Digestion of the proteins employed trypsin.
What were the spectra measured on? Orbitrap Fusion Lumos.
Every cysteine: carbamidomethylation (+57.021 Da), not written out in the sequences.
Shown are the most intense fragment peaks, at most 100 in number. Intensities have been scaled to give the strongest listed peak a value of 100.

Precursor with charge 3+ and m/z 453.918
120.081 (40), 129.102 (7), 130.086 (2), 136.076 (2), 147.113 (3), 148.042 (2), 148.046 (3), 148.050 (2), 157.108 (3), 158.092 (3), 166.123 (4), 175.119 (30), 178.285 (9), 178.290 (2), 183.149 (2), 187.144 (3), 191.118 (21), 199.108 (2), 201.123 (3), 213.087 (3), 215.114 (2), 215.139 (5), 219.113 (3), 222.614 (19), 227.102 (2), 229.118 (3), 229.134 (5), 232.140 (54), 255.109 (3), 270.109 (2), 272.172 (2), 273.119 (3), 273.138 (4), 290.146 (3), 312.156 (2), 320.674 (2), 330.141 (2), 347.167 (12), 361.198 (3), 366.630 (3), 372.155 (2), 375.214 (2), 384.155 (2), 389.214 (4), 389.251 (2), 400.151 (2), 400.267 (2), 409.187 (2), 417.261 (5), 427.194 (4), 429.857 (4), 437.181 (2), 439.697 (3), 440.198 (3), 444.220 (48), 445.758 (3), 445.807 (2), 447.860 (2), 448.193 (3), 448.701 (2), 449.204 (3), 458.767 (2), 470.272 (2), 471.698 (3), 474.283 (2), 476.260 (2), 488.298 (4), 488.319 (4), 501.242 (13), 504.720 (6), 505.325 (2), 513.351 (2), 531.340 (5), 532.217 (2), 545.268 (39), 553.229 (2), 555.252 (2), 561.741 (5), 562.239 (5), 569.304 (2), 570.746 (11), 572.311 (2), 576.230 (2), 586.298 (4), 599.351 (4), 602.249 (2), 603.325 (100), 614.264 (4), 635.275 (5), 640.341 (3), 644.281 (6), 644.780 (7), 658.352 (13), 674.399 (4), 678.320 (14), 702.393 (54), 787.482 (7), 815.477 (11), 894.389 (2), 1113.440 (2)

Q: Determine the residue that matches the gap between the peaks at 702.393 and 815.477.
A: The residue matching the gap of 113.084 is leucine or isoleucine (L/I), residue mass 113.084.

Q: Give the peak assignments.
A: 175.119 [y1 +R], 232.140 [y2 +G], 347.167 [y3 +D], 444.220 [y4 +P], 222.614 [y4++], 545.268 [y5 +T], 273.138 [y5++], 658.352 [y6 +I], 417.261 [b3 +RFL], 488.298 [b4 +A], 603.325 [b5 +D], 702.393 [b6 +V], 815.477 [b7 +I], 458.767 [b8++ +T], 157.108 [y1-H2O], 158.092 [y1-NH3], 215.114 [y2-NH3], 330.141 [y3-NH3], 427.194 [y4-NH3], 640.341 [y6-H2O], 320.674 [y6-H2O++], 586.298 [b5-NH3], 674.399 [a6], 787.482 [a7], 187.144 [internal IT-CO], 199.108 [internal TP], 213.087 [internal PD], 215.139 [internal IT], 270.109 [internal PDG], 120.081 [imm. F]

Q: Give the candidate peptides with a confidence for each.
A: RFLADVITPDGR (0.99)